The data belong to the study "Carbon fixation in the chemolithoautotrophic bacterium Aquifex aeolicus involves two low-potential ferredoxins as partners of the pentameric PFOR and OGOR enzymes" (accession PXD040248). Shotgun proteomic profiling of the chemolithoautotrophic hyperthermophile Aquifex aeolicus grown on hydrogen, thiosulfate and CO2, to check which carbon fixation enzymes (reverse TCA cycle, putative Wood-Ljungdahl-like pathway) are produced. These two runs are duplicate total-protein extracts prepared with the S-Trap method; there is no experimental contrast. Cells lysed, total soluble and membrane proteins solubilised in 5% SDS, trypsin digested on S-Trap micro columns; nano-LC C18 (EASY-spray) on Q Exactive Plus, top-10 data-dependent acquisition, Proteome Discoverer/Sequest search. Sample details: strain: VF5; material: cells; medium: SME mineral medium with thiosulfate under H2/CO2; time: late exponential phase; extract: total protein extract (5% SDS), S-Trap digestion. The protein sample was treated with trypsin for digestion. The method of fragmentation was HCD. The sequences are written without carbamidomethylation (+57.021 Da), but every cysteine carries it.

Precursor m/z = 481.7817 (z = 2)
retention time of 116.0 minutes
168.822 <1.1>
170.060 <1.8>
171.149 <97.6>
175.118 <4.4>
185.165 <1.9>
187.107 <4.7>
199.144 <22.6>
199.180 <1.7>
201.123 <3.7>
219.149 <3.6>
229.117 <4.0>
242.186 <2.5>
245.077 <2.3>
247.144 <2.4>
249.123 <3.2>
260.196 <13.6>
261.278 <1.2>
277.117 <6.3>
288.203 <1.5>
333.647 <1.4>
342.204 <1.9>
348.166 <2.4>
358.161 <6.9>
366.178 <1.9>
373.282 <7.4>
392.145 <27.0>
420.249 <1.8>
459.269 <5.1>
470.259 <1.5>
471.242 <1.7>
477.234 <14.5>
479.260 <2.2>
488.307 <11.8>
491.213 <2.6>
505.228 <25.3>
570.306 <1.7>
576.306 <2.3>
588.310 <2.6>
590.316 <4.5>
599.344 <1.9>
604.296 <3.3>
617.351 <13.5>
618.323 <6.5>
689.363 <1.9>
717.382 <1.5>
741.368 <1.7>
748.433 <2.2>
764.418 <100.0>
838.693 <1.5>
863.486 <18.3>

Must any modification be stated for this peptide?
None to report.

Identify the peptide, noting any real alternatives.
VVEDFILK
Probability correct: 0.90
Could also be: none

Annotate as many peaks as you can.
171.15 a2
199.14 b2
201.12 int VE-CO
229.12 int VE
242.19 y2-H2O
245.08 int ED
260.20 y2
373.28 y3
392.15 int EDF
491.21 int VEDF
505.23 int EDFI
764.42 y6
863.49 y7